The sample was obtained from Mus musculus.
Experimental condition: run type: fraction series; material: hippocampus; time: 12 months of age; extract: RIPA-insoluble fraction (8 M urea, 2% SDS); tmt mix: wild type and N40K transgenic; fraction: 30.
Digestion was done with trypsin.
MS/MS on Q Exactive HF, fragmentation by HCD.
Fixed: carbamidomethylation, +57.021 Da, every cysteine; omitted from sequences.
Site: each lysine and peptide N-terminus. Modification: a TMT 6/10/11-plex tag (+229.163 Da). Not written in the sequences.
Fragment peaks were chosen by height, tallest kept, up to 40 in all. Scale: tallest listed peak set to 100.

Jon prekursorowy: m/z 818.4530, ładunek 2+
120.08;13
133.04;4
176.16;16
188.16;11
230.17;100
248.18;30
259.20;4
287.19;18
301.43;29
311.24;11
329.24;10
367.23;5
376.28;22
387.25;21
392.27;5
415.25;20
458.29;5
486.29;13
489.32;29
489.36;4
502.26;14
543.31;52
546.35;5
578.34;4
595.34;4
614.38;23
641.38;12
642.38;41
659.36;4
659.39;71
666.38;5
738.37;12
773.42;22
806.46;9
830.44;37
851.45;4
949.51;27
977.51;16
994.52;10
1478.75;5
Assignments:
376.28  y(1) +K
489.32  y(2) +P(ox)
546.35  y(3) +G
659.39  y(4) +P(ox)
806.46  y(5) +F
994.52  y(7) +MG
287.19  b(1) +G
415.25  b(2) +Q
486.29  b(3) +A
543.31  b(4) +G
642.38  b(5) +V
773.42  b(6) +M
830.44  b(7) +G
977.51  b(8) +F
641.38  y(4)-H2O
259.20  a(1)
387.25  a(2)
458.29  a(3)
614.38  a(5)
949.51  a(8)
120.08  immonium F
230.17  tag ion
Interpretation: GQAGVMGFP(ox)GP(ox)K
Assignment confidence: fairly confident, 90%
Modifications: oxidation on P9 and oxidation on P11
Mass error: +3.6 ppm
Explained intensity: 76%
Cleavages seen: 11 of 11
Organism: Mus musculus
Observed mass: 1634.891 Da
Stretches of unproven order: none